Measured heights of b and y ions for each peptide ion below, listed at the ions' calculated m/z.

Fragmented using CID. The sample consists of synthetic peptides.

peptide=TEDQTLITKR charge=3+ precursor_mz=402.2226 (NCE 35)
	202.634  100 (y3++)
	231.098  110 (b2)
	430.272  60 (y7++)
	487.785  999 (y8++)
	517.346  30 (y4)
	552.306  100 (y9++)

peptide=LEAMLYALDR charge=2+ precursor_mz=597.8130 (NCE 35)
	175.119  20 (y1)
	243.134  320 (b2)
	290.146  160 (y2)
	314.171  260 (b3)
	403.230  200 (y3)
	445.212  170 (b4)
	474.267  440 (y4)
	476.750  30 (y8++)
	541.271  30 (y9++)
	558.296  380 (b5)
	637.330  999 (y5)
	721.359  210 (b6)
	750.414  549 (y6)
	792.396  130 (b7)
	881.455  280 (y7)
	905.480  140 (b8)
	952.492  939 (y8)
	1020.507  30 (b9)
	1081.535  30 (y9)

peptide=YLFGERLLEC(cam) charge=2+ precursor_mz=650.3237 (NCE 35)
	277.155  260 (b2)
	308.091  300 (y2)
	345.684  10 (y5++)
	421.175  110 (y3)
	424.223  70 (b3)
	440.240  20 (b7++)
	481.245  20 (b4)
	512.250  639 (y8++)
	534.259  120 (y4)
	561.303  210 (b9++)
	568.792  20 (y9++)
	610.287  120 (b5)
	690.360  140 (y5)
	766.388  130 (b6)
	819.403  90 (y6)
	876.424  460 (y7)
	879.472  210 (b7)
	992.556  999 (b8)
	1023.493  999 (y8)
	1121.599  899 (b9)

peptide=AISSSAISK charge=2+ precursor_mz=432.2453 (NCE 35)
	185.128  250 (b2)
	234.145  30 (y2)
	272.160  40 (b3)
	340.185  10 (y7++)
	359.193  20 (b4)
	396.727  30 (y8++)
	418.266  10 (y4)
	505.298  50 (y5)
	592.330  80 (y6)
	630.346  20 (b7)
	679.362  999 (y7)

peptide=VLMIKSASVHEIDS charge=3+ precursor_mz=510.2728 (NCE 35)
	213.160  159 (b2)
	221.077  32 (y2)
	344.200  21 (b3)
	457.284  53 (b4)
	472.720  11 (y9++)
	536.767  21 (y10++)
	593.309  74 (y11++)
	598.329  53 (b11++)
	654.871  372 (b12++)
	658.829  999 (y12++)
	699.331  11 (y6)
	712.384  797 (b13++)
	715.371  149 (y13++)
	786.363  11 (y7)

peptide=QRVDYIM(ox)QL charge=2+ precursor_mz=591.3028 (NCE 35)
	260.160  296 (y2)
	285.167  74 (b2)
	384.235  55 (b3)
	407.196  684 (y3)
	461.726  333 (b7++)
	499.262  166 (b4)
	520.280  240 (y4)
	525.755  999 (b8++)
	527.273  37 (y8++)
	662.326  278 (b5)
	683.343  130 (y5)
	775.410  888 (b6)
	798.370  37 (y6)
	897.439  92 (y7)
	922.445  870 (b7)
	1050.504  37 (b8)

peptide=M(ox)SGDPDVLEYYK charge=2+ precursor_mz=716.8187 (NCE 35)
	235.075  70 (b2)
	292.096  30 (b3)
	310.176  70 (y2)
	407.123  390 (b4)
	407.721  80 (y6++)
	473.239  190 (y3)
	513.761  80 (y8++)
	571.274  20 (y9++)
	602.282  170 (y4)
	619.203  30 (b6)
	814.435  70 (y6)
	831.355  80 (b8)
	929.461  30 (y7)
	960.398  100 (b9)
	1026.514  999 (y8)
	1123.461  70 (b10)
	1141.541  90 (y9)
	1198.563  190 (y10)
	1285.595  30 (y11)
	1286.525  80 (b11)

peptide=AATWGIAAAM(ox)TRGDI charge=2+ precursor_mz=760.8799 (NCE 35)
	304.150  10 (y3)
	430.208  40 (b4)
	460.251  60 (y4)
	487.230  20 (b5)
	517.769  10 (y10++)
	561.299  140 (y5)
	600.314  280 (b6)
	609.308  120 (b12++)
	637.819  80 (b13++)
	639.319  70 (y12++)
	671.351  160 (b7)
	689.843  210 (y13++)
	695.333  999 (b14++)
	708.334  190 (y6)
	725.361  70 (y14++)
	742.388  270 (b8)
	779.372  320 (y7)
	813.425  80 (b9)
	850.409  340 (y8)
	921.446  390 (y9)
	960.461  120 (b10)
	1034.530  70 (y10)
	1061.508  40 (b11)
	1091.551  180 (y11)
	1217.609  80 (b12)
	1274.631  20 (b13)

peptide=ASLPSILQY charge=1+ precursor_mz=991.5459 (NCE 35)
	310.140  20 (y2)
	369.213  20 (b4)
	423.224  30 (y3)
	456.245  10 (b5)
	536.308  20 (y4)
	569.329  130 (b6)
	682.413  180 (b7)
	720.393  999 (y6)
	810.472  440 (b8)
	833.477  160 (y7)
	920.509  10 (y8)

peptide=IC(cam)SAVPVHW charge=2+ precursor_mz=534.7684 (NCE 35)
	205.097  50 (y1)
	269.642  50 (y4++)
	274.122  400 (b2)
	319.176  30 (y5++)
	342.156  210 (y2)
	361.154  60 (b3)
	432.191  80 (b4)
	432.723  120 (b8++)
	441.224  30 (y3)
	478.226  230 (y8++)
	538.277  40 (y4)
	637.346  160 (y5)
	708.383  140 (y6)
	727.381  30 (b7)
	795.415  999 (y7)
	864.440  50 (b8)
	955.445  30 (y8)

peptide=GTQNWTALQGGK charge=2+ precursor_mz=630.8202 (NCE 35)
	204.134  30 (y2)
	261.156  280 (y3)
	287.135  20 (b3)
	389.214  290 (y4)
	401.178  90 (b4)
	502.298  300 (y5)
	551.786  539 (y10++)
	573.336  450 (y6)
	587.257  400 (b5)
	602.309  30 (y11++)
	674.383  999 (y7)
	688.305  110 (b6)
	759.342  70 (b7)
	860.462  330 (y8)
	872.426  140 (b8)
	974.505  410 (y9)
	1000.485  240 (b9)
	1057.506  40 (b10)
	1102.564  30 (y10)
	1114.528  40 (b11)

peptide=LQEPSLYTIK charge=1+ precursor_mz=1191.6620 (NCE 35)
	371.193  20 (b3)
	524.308  170 (y4)
	555.277  20 (b5)
	637.392  100 (y5)
	668.361  40 (b6)
	724.424  20 (y6)
	821.477  999 (y7)
	831.425  130 (b7)
	932.472  240 (b8)
	950.519  180 (y8)
	1045.556  210 (b9)
	1078.578  30 (y9)

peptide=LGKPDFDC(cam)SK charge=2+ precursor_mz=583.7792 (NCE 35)
	299.208  50 (b3)
	394.175  70 (y3)
	434.679  10 (y7++)
	498.726  200 (y8++)
	509.202  20 (y4)
	511.287  50 (b5)
	527.237  90 (y9++)
	656.271  100 (y5)
	658.356  10 (b6)
	771.298  20 (y6)
	773.383  80 (b7)
	868.351  999 (y7)
	933.413  10 (b8)
	1020.445  20 (b9)

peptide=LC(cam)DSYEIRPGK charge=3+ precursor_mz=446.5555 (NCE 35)
	274.122  170 (b2)
	285.690  150 (y5++)
	301.187  60 (y3)
	389.149  30 (b3)
	431.743  50 (y7++)
	457.288  40 (y4)
	475.259  120 (y8++)
	476.181  50 (b4)
	519.240  30 (b8++)
	532.772  999 (y9++)
	570.372  40 (y5)
	596.277  20 (b10++)
	612.788  929 (y10++)
	639.244  20 (b5)
	699.415  20 (y6)
	768.287  30 (b6)